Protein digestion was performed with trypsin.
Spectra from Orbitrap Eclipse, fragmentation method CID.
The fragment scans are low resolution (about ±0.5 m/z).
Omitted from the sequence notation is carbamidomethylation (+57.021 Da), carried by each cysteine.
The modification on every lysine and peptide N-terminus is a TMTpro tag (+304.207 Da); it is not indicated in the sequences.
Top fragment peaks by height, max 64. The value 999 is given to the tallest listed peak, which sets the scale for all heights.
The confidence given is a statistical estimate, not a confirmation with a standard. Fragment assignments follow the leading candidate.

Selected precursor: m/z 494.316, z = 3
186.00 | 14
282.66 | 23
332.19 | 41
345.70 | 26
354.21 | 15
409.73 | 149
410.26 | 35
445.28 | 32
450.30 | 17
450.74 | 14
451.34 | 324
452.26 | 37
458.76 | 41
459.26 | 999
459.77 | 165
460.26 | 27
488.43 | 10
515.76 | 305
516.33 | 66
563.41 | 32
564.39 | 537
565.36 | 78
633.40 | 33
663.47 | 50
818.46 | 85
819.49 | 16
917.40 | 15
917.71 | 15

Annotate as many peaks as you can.
- 451.34: y1
- 564.39: y2
- 282.66: y2²⁺
- 663.47: y3
- 332.19: y3²⁺
- 633.40: b4
- 345.70: b5²⁺
- 818.46: b6
- 409.73: b6²⁺
- 459.26: b7²⁺
- 515.76: b8²⁺
- 452.26: y1 iso1
- 565.36: y2 iso1
- 819.49: b6 iso1

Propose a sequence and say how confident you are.
TVGAGQVIK
ID confidence: 99%

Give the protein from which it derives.
Elongation factor Tu (tuf, A0A291QDM5), residues 386 to 394.